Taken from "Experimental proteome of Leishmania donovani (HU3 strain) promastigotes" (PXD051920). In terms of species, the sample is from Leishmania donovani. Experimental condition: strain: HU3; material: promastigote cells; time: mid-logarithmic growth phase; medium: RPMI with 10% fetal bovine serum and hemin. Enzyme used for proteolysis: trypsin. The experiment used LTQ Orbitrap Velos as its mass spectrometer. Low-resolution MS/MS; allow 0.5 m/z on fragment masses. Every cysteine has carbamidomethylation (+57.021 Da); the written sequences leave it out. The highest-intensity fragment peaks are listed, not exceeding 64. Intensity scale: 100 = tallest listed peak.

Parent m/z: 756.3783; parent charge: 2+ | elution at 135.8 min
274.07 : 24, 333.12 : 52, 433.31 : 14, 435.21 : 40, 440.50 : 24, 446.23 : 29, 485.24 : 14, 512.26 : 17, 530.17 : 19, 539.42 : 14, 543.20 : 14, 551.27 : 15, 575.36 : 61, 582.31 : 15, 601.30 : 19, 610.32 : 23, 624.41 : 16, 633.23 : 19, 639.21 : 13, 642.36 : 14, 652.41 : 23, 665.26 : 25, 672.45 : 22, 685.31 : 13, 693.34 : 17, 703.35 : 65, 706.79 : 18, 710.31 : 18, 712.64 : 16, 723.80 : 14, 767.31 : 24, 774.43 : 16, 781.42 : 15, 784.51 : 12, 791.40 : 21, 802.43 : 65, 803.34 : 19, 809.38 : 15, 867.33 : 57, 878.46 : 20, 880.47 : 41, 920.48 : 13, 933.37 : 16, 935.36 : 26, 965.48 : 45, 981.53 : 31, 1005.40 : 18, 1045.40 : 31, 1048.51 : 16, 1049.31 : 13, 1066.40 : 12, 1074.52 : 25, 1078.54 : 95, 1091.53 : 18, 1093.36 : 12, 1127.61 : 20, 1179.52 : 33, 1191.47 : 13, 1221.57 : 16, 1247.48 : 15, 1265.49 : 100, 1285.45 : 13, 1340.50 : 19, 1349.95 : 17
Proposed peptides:
  VFGENYVQELGEK (high, 99%)
Molecular formula: C68H102N16O23
Precursor error: +7.7 ppm
Share of listed intensity explained: 40%
Bonds covered: 9 of 12
Observed mass: 1510.742 Da
Residues the ladder does not order: G3-E4, G11-K13
Annotated peaks:
- 333.12: y3
- 446.23: y4
- 575.36: y5
- 703.35: y6
- 802.43: y7
- 965.48: y8
- 1265.49: y11
- 706.79: y12 2+
- 433.31: b4
- 710.31: b6
- 809.38: b7
- 1066.40: b9
- 1179.52: b10
- 685.31: y6-H2O
- 530.17: b5-NH3
- 693.34: b6-NH3
- 791.40: b7-H2O
- 920.48: b8-NH3
- 1048.51: b9-H2O
- 803.34: y7 iso1